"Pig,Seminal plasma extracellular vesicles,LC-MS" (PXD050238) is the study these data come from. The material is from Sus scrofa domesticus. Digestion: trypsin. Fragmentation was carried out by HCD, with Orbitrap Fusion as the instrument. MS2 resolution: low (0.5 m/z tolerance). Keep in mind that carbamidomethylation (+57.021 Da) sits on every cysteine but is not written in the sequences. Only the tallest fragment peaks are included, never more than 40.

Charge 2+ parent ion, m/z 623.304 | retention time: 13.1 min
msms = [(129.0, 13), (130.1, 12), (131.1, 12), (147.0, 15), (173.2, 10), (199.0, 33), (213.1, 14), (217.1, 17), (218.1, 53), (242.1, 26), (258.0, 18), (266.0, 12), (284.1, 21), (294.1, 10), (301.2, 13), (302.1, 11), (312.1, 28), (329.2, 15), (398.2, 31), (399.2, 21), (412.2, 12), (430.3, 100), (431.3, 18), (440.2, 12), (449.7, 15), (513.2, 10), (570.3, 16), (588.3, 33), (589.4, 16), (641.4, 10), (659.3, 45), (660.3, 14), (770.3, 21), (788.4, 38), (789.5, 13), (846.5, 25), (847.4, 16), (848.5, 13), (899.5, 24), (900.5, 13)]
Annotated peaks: 147.0 [y1], 218.1 [y2], 430.3 [y4], 588.3 [y6], 659.3 [y7], 788.4 [y8], 217.1 [b2], 412.2 [y4-H2O], 513.2 [y5-H2O], 770.3 [y8-H2O], 199.0 [b2-H2O], 312.1 [b3-H2O], 440.2 [b4-H2O], 570.3 [b5-NH3 or y6-H2O], 641.4 [y7-H2O or b6-NH3], 431.3 [y4 M+1], 589.4 [y6 M+1], 660.3 [y7 M+1], 789.5 [y8 M+1]
ID: ESLQEAGTPN(+0.98)AK [near certain, 98%]
Formula: C51H84N14O22 | Intensity explained: 59% | Bond coverage: 7 of 11 | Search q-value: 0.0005 | Precursor neutral mass: 1244.593 Da | Order not fixed by the main ion series: E1-S2, L3-Q4, G7-T8, P9-N10